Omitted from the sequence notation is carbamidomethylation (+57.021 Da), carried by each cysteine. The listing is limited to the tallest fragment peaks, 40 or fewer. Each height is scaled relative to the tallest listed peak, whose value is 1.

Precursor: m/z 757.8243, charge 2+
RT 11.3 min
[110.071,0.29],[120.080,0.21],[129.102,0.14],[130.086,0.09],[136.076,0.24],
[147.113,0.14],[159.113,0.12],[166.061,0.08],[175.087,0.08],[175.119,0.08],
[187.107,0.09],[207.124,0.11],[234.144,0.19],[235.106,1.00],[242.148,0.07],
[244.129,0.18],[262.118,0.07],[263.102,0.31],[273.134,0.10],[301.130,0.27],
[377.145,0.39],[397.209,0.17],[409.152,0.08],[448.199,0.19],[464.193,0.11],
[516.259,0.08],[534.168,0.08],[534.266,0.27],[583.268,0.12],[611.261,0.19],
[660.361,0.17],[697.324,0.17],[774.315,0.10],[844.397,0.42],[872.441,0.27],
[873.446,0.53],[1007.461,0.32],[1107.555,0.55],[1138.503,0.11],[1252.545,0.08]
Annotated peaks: y1 = 147.11 | y2 = 234.14 | y3 = 397.21 | y4 = 534.27 | y5 = 697.32 | y6 = 844.40 | y7 = 1007.46 | y8 = 1138.50 | y9 = 1252.55 | b2 = 263.10 | b3 = 377.15 | y1-18 = 129.10 | y1-17 = 130.09 | y4-18 = 516.26 | a2 = 235.11 | internal FN = 262.12 | internal YH-28 = 273.13 | internal YH = 301.13 | internal NMY = 409.15 | internal FYH = 448.20 | internal YHY = 464.19 | internal YFYH = 611.26 | H immonium = 110.07 | F immonium = 120.08 | Y immonium = 136.08
Likeliest peptide: DFNMYFYHYSK, confident, 99%
Mods: none
Formula: C73H91N15O19S
Calculated monoisotopic mass: 1513.6336 Da
Explained intensity: 68%
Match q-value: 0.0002
Measured neutral mass: 1513.634 Da
Order taken from the database: D1-F2

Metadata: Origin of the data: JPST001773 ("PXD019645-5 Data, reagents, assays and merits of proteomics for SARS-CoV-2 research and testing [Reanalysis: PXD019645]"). Digestion was done with trypsin. Measured on Orbitrap Fusion Lumos.